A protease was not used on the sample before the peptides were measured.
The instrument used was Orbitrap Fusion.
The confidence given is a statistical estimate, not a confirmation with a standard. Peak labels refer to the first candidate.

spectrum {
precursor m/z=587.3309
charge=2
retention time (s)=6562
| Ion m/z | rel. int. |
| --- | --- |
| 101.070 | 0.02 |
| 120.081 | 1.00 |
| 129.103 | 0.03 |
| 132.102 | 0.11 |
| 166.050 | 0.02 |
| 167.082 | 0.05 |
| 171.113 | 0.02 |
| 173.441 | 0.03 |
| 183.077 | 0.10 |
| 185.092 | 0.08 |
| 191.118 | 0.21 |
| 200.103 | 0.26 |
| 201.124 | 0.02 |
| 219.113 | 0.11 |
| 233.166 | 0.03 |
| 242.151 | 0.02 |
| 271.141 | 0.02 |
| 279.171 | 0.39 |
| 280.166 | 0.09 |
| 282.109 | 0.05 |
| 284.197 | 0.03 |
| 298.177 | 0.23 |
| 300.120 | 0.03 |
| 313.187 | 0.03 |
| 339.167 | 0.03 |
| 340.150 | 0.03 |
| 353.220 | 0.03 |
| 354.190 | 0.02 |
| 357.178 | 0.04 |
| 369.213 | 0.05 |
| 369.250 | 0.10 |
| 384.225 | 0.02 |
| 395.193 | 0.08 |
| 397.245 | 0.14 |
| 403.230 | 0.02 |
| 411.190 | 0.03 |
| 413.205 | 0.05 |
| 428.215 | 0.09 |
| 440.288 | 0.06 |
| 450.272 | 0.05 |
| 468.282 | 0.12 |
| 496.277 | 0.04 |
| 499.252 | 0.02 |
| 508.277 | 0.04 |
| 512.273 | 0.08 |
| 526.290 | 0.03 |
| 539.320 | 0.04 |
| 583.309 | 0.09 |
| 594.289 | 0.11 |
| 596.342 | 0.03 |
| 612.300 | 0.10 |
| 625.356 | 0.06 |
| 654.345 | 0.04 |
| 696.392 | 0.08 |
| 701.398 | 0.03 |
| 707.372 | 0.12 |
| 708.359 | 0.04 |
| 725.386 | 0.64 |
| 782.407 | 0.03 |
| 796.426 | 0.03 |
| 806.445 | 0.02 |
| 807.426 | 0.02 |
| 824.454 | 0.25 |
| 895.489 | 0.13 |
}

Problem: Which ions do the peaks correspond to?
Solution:
101.070,Q immonium
120.081,F immonium
132.102,y1
167.082,int. PS-H2O
171.113,int. VA
183.077,b2-NH3
185.092,int. PS
191.118,int. AF-CO
200.103,b2
201.124,int. SL
219.113,int. AF
242.151,int. QL
279.171,y2
280.166,int. PSL-H2O
282.109,int. DPS-H2O
284.197,int. LVA
298.177,int. PSL
300.120,int. DPS
313.187,b3
357.178,int. QLD
397.245,int. PSLV
411.190,b4-NH3
413.205,int. LDPS
428.215,b4
468.282,int. PSLVA
594.289,b6-H2O
612.300,b6
707.372,b7-H2O
708.359,b7-NH3
725.386,b7
806.445,b8-H2O
807.426,b8-NH3
824.454,b8
895.489,b9

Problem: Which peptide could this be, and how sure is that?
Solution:
1. AQLDPSLVAFL, confident